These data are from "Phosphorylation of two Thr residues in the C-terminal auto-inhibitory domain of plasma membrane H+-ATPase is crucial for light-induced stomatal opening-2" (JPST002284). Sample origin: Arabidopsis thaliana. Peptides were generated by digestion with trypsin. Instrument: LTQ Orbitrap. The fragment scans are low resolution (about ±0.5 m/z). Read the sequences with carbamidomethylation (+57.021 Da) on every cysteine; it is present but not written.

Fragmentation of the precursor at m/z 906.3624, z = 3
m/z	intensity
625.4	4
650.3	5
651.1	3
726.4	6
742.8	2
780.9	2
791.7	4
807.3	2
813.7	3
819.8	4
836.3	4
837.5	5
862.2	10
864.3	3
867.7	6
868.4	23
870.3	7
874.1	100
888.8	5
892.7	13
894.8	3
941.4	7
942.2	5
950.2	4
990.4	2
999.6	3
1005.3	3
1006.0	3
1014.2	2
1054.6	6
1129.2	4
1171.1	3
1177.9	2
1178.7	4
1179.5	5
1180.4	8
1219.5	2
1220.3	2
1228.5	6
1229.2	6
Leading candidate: TCTTEQDGNES(ph)DGKSDSVTGGAHQR
Estimated probability: 0.55
Other possibilities: TCTTEQDGNESDGKSDS(ph)VTGGAHQR (0.15); TCTTEQDGNESDGKS(ph)DSVTGGAHQR (0.15)
The fragments leave the site open.
Fragment assignments (best match):
* 625.4 = y6
* 726.4 = y7
* 650.3 = y13^2
* 836.3 = b7
* 892.7 = y18-98^2
* 1014.2 = y20-98^2
* 1129.2 = y22-98^2
* 874.1 = p-98^3